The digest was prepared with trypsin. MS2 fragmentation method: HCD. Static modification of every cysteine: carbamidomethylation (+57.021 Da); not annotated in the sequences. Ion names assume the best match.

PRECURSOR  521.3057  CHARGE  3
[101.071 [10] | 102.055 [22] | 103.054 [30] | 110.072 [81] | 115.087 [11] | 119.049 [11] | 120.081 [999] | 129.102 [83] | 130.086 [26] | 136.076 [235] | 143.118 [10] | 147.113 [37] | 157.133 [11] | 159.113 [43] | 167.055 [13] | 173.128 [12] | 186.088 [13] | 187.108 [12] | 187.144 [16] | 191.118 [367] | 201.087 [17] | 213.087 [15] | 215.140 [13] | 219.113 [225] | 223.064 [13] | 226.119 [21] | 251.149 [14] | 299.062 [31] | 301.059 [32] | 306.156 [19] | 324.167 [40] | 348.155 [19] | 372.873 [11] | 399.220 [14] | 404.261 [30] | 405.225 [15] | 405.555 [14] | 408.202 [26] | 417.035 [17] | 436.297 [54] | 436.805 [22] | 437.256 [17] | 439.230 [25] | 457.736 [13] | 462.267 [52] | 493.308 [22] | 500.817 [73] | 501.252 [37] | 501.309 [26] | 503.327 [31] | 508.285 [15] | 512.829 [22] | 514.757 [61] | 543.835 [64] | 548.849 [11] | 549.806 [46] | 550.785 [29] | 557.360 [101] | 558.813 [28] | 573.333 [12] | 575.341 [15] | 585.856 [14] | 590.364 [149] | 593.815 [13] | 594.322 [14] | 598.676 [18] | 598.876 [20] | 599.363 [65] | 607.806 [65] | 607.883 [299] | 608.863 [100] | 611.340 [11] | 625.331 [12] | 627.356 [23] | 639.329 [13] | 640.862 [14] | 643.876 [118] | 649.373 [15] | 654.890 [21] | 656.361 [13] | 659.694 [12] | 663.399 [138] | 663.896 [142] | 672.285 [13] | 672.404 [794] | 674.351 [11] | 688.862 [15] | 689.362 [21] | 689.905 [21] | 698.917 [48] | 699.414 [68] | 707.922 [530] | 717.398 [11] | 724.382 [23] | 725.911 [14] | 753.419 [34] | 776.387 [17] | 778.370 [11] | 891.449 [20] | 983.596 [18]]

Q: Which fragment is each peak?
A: y1 at 147.113, y7++ at 436.297, y8++ at 500.817, y9++ at 557.360, y10++ at 607.883, y11++ at 672.404, y12++ at 707.922, b2 at 219.113, b3 at 348.155, b8 at 891.449, y1-H2O at 129.102, y1-NH3 at 130.086, y8-NH3 at 983.596, y9-NH3++ at 548.849, y10-H2O++ at 598.876, y10-NH3++ at 599.363, y11-H2O++ at 663.399, y11-NH3++ at 663.896, y12-H2O++ at 698.917, y12-NH3++ at 699.414, a2 at 191.118, internal TI-CO at 187.144, internal AE at 201.087, internal TI at 215.140, E immonium at 102.055, F immonium at 120.081

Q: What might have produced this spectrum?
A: FAETIETVLRRVK
Match probability: 99%

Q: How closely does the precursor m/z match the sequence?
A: Expected m/z 521.3069; deviation -2.2 ppm.